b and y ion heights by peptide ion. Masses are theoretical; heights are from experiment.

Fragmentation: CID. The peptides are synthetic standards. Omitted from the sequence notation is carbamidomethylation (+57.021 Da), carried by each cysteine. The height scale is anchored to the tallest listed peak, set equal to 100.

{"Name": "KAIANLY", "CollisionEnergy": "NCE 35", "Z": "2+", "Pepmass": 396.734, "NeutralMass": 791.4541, "peaks": [[611.388, 100, "b6"], [593.329, 3, "y5"], [498.303, 18, "b5"], [480.245, 10, "y4"], [409.208, 4, "y3"], [384.261, 8, "b4"], [313.223, 11, "b3"], [306.197, 5, "b6++"], [295.165, 17, "y2"], [200.139, 2, "b2"], [182.081, 54, "y1"]]}

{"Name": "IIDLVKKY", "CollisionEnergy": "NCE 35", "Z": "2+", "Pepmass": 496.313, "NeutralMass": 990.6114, "peaks": [[878.535, 9, "y7"], [810.545, 84, "b7"], [765.451, 100, "y6"], [682.450, 70, "b6"], [650.424, 18, "y5"], [554.355, 9, "b5"], [537.340, 16, "y4"], [455.286, 9, "b4"], [439.771, 45, "y7++"], [438.271, 27, "y3"], [405.776, 43, "b7++"], [383.229, 23, "y6++"], [342.202, 20, "b3"], [341.729, 5, "b6++"], [310.176, 20, "y2"], [269.173, 5, "y4++"], [227.175, 20, "b2"], [182.081, 61, "y1"]]}

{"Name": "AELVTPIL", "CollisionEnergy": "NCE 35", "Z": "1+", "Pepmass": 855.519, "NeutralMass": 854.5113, "peaks": [[724.424, 84, "b7"], [655.439, 19, "y6"], [611.340, 20, "b6"], [542.355, 16, "y5"], [514.287, 100, "b5"], [443.286, 71, "y4"], [413.239, 6, "b4"], [342.239, 92, "y3"], [314.171, 6, "b3"], [245.186, 2, "y2"]]}

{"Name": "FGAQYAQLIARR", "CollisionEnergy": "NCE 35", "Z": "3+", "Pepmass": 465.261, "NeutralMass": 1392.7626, "peaks": [[623.854, 100, "y11++"], [595.344, 59, "y10++"], [567.256, 3, "b5"], [559.825, 63, "y9++"], [515.341, 1, "y4"], [495.796, 40, "y8++"], [414.264, 21, "y7++"], [404.193, 5, "b4"], [402.257, 3, "y3"], [378.746, 2, "y6++"], [276.134, 6, "b3"], [258.174, 1, "y4++"], [205.097, 16, "b2"], [175.119, 1, "y1"]]}

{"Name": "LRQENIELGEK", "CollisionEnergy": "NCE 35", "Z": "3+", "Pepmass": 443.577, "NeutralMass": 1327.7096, "peaks": [[883.463, 3, "b7"], [802.430, 3, "y7"], [754.421, 10, "b6"], [688.388, 18, "y6"], [641.337, 43, "b5"], [608.320, 3, "y10++"], [591.809, 3, "b10++"], [575.304, 100, "y5"], [530.269, 2, "y9++"], [527.294, 9, "b4"], [498.777, 16, "b8++"], [446.261, 7, "y4"], [401.719, 4, "y7++"], [398.251, 3, "b3"], [377.714, 54, "b6++"], [344.697, 14, "y6++"], [333.177, 43, "y3"], [321.172, 30, "b5++"], [288.155, 4, "y5++"], [276.155, 4, "y2"], [270.192, 7, "b2"], [264.150, 4, "b4++"], [223.634, 4, "y4++"], [147.113, 5, "y1"]]}

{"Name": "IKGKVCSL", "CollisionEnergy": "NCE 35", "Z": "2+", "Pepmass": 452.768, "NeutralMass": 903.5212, "peaks": [[791.444, 7, "y7"], [773.434, 2, "b7"], [686.402, 4, "b6"], [663.349, 100, "y6"], [606.328, 1, "y5"], [526.371, 2, "b5"], [478.233, 2, "y4"], [427.303, 3, "b4"], [396.226, 47, "y7++"], [387.221, 4, "b7++"], [379.165, 5, "y3"], [242.186, 12, "b2"], [219.134, 3, "y2"]]}

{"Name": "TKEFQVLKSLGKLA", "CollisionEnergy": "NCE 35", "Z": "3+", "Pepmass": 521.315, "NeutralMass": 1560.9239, "peaks": [[974.567, 1, "b8"], [928.619, 4, "y9"], [846.472, 6, "b7"], [829.551, 6, "y8"], [736.945, 7, "b13++"], [733.388, 6, "b6"], [730.945, 3, "y13++"], [716.466, 19, "y7"], [680.403, 34, "b12++"], [666.898, 100, "y12++"], [634.320, 3, "b5"], [616.356, 3, "b11++"], [602.377, 19, "y11++"], [588.372, 15, "y6"], [587.845, 4, "b10++"], [531.303, 1, "b9++"], [528.842, 2, "y10++"], [506.261, 8, "b4"], [501.340, 8, "y5"], [487.787, 8, "b8++"], [464.813, 8, "y9++"], [423.740, 2, "b7++"], [415.279, 3, "y8++"], [388.255, 5, "y4"], [367.198, 1, "b6++"], [359.193, 6, "b3"], [331.234, 4, "y3"], [230.150, 6, "b2"], [203.139, 7, "y2"]]}